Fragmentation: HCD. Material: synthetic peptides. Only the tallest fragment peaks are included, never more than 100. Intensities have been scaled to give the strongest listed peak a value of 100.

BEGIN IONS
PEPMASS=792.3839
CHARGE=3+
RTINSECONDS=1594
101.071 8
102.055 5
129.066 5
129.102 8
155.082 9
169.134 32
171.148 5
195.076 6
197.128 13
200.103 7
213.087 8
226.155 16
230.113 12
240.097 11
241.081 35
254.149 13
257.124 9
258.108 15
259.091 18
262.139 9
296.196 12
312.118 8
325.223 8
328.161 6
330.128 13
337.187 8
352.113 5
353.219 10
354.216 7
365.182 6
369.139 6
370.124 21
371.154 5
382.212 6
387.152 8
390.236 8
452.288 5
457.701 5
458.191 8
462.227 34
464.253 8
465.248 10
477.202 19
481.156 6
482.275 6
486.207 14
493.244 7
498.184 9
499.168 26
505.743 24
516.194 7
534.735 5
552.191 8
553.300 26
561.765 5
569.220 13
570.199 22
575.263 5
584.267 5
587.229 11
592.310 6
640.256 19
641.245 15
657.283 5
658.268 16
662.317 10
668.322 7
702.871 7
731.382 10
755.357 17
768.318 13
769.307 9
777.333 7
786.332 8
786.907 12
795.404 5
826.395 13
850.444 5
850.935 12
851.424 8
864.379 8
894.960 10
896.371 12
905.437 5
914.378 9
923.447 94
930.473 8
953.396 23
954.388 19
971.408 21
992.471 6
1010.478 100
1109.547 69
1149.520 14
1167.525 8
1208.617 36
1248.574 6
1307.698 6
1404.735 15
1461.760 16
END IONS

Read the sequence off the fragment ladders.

The neutral mass is 2374.130 Da for the 3+ precursor at m/z 792.3839.

With water plus a proton (19.018) as the starting point, the y ladder from the C-terminus reads:
y2 262.139: +243.121 = a mass that would fit D + K, or R + S
y3 390.236: +128.097 = K
y4 553.300: +163.064 = Y
y5 668.322: +115.022 = D
y6 755.357: +87.035 = S
y7 826.395: +71.038 = A
y8 923.447: +97.052 = P
y9 1010.478: +87.031 = S
y10 1109.547: +99.069 = V
y11 1208.617: +99.070 = V
y13 1404.735: +196.118 = a mass that would fit P + V
y14 1461.760: +57.025 = G
From the final y ion to the whole peptide (MH+): 913.38 = residues not identified by this step

The b-ion series, read from the N-terminus, with a start of 1.007 (one proton):
b2 258.108: +257.101 = a mass that would fit A + W, or C(+57.02) + P, or E + Q
b3 387.152: +129.044 = E
b4 516.194: +129.042 = E
b5 587.229: +71.035 = A
b6 658.268: +71.039 = A
b7 786.332: +128.064 = Q
b8 914.378: +128.046 = Q
b9 971.408: +57.030 = G
b11 1167.525: +196.117 = a mass that would fit P + V

That gives [257.101]EEAAQQG[196.117]VVSPASDYK[243.121]; these steps do not settle the rest.

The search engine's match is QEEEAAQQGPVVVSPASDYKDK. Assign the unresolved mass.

Gap 257.101 -> QE (257.101)
Gap 196.117 -> PV (196.121)
Gap 243.121 -> DK (243.122)
Peptide mass: 2374.129 Da (calculated).

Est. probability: 0.99
Annotation:
  101.07 a1
  102.06 E immonium
  129.10 y1-H2O
  155.08 int(GP)
  169.13 int(PV-CO)
  197.13 int(PV)
  200.10 int(AQ)
  230.11 a2
  240.10 b2-H2O
  241.08 b2-NH3
  254.15 int(GPV)
  257.12 int(QQ)
  258.11 b2
  259.09 int(EE)
  262.14 y2
  296.20 int(PVV)
  312.12 int(EEA-H2O)
  328.16 int(AQQ)
  330.13 int(EEA)
  353.22 int(GPVV)
  369.14 b3-H2O
  370.12 b3-NH3
  371.15 int(PASD)
  387.15 b3
  390.24 y3
  462.23 y8^2+
  498.18 b4-H2O
  499.17 b4-NH3
  505.74 y9^2+
  516.19 b4
  553.30 y4
  569.22 b5-H2O
  570.20 b5-NH3
  587.23 b5
  640.26 b6-H2O
  641.25 b6-NH3
  658.27 b6
  662.32 int(PASDYK)
  668.32 y5
  702.87 y13^2+
  731.38 y14^2+
  755.36 y6
  768.32 b7-H2O
  769.31 b7-NH3
  786.33 b7
  795.40 y15^2+
  826.40 y7
  850.44 y16-H2O^2+
  850.94 y16-NH3^2+
  894.96 y17^2+
  896.37 b8-H2O
  905.44 y8-H2O
  914.38 b8
  923.45 y8
  930.47 y18^2+
  953.40 b9-H2O
  954.39 b9-NH3
  971.41 b9
  992.47 y9-H2O
  1010.48 y9
  1109.55 y10
  1149.52 b11-H2O
  1167.53 b11
  1208.62 y11
  1248.57 b12-H2O
  1404.74 y13
  1461.76 y14